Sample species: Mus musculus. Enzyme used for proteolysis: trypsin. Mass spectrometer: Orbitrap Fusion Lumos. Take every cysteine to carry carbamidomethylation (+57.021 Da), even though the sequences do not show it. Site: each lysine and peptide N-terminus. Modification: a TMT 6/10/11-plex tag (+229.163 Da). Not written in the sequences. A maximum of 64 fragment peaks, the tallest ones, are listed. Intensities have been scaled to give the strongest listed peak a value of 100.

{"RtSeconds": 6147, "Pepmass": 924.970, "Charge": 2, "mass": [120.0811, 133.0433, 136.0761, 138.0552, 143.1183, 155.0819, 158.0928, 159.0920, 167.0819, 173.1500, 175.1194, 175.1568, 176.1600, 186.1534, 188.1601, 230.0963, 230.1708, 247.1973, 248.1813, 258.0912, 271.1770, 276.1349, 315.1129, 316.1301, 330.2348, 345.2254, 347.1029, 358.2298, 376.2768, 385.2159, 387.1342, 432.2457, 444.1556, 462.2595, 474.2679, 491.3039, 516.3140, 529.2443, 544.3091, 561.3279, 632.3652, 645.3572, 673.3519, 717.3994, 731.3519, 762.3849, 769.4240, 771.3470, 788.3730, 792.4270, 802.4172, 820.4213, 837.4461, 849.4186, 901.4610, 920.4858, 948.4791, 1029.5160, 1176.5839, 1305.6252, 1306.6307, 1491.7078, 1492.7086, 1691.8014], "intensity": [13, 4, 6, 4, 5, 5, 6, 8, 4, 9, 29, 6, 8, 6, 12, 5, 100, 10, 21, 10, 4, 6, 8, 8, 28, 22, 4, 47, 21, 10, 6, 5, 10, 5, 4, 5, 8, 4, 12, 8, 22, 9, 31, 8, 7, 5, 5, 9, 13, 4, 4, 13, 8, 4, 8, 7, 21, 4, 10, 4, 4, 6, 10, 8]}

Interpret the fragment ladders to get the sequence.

Taking the precursor at m/z 924.970 with its charge of 2+, we get a neutral mass of 1847.925 Da.

From a start of water plus a proton (19.018), the y ions read from the C-terminal end:
y1 175.1194: +156.1016 = R
y3 345.2254: +170.1060 = maybe A + V, or G + L/I; order not shown
y4 474.2679: +129.0425 = E
y6 731.3519: +257.0840 = maybe C(+57.02) + P, or E + Q; order not shown
y7 788.3730: +57.0211 = G
y8 901.4610: +113.0880 = L/I
y9 1029.5160: +128.0550 = Q
y10 1176.5839: +147.0679 = F
y11 1305.6252: +129.0413 = E
y12 1491.7078: +186.0826 = W
From the last y ion to the whole peptide (MH+): 357.22 = Q with the terminal +229.16

b series (read from the N-terminus; start 1.007, a proton):
b1 358.2298: +357.2225 = Q with the terminal +229.16
b2 544.3091: +186.0793 = W
b3 673.3519: +129.0428 = E
b4 820.4213: +147.0694 = F
b5 948.4791: +128.0578 = Q

Reading, N- to C-terminus: QWEFQLG[gap 257.0840]E[gap 170.1060]R (unresolved stretches are given as masses). I and L are not distinguished.

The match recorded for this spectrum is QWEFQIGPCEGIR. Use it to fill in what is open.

The gap of 257.0840 is PC(+57.02), calculated 257.083.
The gap of 170.1060 is GI, calculated 170.106.
The whole peptide comes to 1847.919 Da, against 1847.925 measured.

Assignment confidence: near certain, 99%
Matched peaks: y1+ at 175.1194 | y3+ at 345.2254 | y4+ at 474.2679 | y6+ at 731.3519 | y7+ at 788.3730 | y8+ at 901.4610 | y9+ at 1029.5160 | y10+ at 1176.5839 | y11+ at 1305.6252 | y12+ at 1491.7078 | b1+ at 358.2298 | b2+ at 544.3091 | b3+ at 673.3519 | b4+ at 820.4213 | b5+ at 948.4791 | y1-NH3+ at 158.0928 | y2-NH3+ at 271.1770 | y7-NH3+ at 771.3470 | b4-H2O+ at 802.4172 | a1+ at 330.2348 | a2+ at 516.3140 | a3+ at 645.3572 | a4+ at 792.4270 | a5+ at 920.4858 | int(GP) at 155.0819 | int(PC-CO) at 230.0963 | int(PC) at 258.0912 | int(FQ) at 276.1349 | int(GPC) at 315.1129 | int(WE) at 316.1301 | int(CEG) at 347.1029 | int(PCE) at 387.1342 | int(GPCE) at 444.1556 | F immonium at 120.0811 | C(cam) immonium at 133.0433 | W immonium at 159.0920 | tag ion at 230.1708 | y11+ isotope at 1306.6307 | y12+ isotope at 1492.7086